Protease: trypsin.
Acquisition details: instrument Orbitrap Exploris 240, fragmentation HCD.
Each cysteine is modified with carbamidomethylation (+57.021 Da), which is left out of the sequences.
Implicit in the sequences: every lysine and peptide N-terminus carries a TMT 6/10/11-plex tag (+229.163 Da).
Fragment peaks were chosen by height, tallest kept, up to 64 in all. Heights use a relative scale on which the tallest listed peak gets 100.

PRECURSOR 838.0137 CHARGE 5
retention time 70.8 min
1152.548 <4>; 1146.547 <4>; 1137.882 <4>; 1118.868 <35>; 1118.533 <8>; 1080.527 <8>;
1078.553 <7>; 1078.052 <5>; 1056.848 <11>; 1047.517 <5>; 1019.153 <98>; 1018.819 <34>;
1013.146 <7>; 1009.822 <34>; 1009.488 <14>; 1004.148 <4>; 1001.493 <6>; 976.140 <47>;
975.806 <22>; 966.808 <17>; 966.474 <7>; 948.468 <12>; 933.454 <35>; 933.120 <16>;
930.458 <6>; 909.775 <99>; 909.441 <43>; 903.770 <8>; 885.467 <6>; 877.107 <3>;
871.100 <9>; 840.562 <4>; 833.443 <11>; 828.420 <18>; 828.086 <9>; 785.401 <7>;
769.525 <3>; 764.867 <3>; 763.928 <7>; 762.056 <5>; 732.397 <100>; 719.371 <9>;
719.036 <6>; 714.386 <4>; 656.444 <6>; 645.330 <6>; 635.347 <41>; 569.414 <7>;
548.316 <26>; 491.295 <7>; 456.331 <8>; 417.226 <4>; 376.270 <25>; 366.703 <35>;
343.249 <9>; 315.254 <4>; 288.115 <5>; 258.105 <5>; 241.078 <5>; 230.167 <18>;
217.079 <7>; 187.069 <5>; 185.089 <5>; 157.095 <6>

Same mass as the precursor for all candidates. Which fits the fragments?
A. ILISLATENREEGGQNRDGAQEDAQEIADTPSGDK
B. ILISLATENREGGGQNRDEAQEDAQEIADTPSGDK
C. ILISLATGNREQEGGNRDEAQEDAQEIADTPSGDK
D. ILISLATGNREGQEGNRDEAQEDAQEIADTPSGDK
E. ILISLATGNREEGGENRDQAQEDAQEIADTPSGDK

E, that is, ILISLATGNREEGGENRDQAQEDAQEIADTPSGDK. The b and y ion matches total 23 for A, 25 for B, 24 for C, 24 for D and 27 for E.

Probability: 99%
Interpreted peaks:
  157.10 int(PS-CO)
  185.09 int(PS)
  187.07 int(EG)
  217.08 int(DT)
  230.17 intact tag
  258.11 int(QE)
  288.12 int(ADT)
  315.25 a(1)
  343.25 b(1)
  366.70 y(5)²⁺
  376.27 y(1)
  417.23 y(6)²⁺
  456.33 b(2)
  491.30 y(2)
  548.32 y(3)
  569.41 b(3)
  635.35 y(4)
  656.44 b(4)
  714.39 y(5)-H2O
  719.04 b(18)³⁺
  719.37 b(18)³⁺+i
  732.40 y(5)
  763.93 b(12)²⁺
  769.53 b(5)
  785.40 b(20)³⁺
  828.09 b(21)³⁺
  828.42 b(21)³⁺+i
  833.44 y(6)
  840.56 b(6)
  871.10 b(22)³⁺
  885.47 b(15)²⁺
  909.44 b(23)³⁺
  909.78 b(23)³⁺+i
  930.46 y(7)-H2O
  933.12 b(24)³⁺
  933.45 b(24)³⁺+i
  948.47 y(7)
  975.81 b(25)³⁺
  976.14 b(25)³⁺+i
  1001.49 y(8)-H2O
  1018.82 b(26)³⁺
  1019.15 b(26)³⁺+i
  1078.05 b(18)²⁺
  1078.55 b(18)²⁺+i
  1118.53 b(29)³⁺